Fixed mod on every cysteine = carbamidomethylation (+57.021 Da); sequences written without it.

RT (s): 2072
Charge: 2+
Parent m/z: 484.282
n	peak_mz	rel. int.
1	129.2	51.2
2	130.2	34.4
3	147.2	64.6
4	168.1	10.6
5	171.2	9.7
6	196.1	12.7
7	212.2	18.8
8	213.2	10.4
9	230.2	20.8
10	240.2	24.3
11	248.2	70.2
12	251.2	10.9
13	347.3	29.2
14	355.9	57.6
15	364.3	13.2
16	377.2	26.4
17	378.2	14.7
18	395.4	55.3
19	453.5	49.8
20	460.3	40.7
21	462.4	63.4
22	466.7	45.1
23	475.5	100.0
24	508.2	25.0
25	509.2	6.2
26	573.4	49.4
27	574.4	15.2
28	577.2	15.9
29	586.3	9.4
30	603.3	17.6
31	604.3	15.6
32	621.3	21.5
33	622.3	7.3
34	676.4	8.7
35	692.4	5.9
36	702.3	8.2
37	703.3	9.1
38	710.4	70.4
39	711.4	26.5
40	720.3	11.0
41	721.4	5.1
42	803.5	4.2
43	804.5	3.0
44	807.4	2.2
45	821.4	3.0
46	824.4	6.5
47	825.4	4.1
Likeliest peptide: (ac)-TNHIIVTK
Match confidence: leaning
Neutral mass: 966.549 Da
Interpreted peaks: 129.2 is y1-H2O, 147.2 is y1, 230.2 is a2 or y2-H2O, 240.2 is b2-H2O, 248.2 is y2, 347.3 is y3, 355.9 is y6(2+), 377.2 is b3-H2O, 460.3 is y4, 475.5 is precursor-H2O(2+), 508.2 is b4, 509.2 is b4 13C, 573.4 is y5, 574.4 is y5 13C, 603.3 is b5-H2O, 621.3 is b5, 622.3 is b5 13C, 702.3 is b6-H2O, 703.3 is b6-NH3, 710.4 is y6, 711.4 is y6 13C, 720.3 is b6, 721.4 is b6 13C, 803.5 is b7-H2O, 807.4 is y7-NH3, 821.4 is b7, 824.4 is y7, 825.4 is y7 13C

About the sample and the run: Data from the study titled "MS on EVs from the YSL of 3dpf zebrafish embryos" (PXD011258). The biological material was derived from Danio rerio. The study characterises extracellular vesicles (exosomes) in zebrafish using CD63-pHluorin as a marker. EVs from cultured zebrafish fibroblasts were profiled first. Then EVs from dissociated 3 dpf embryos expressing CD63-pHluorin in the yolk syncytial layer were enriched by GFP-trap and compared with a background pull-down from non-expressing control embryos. The proteins had been digested by trypsin. Acquired on LTQ Orbitrap with HCD. MS2 resolution: low (0.5 m/z tolerance).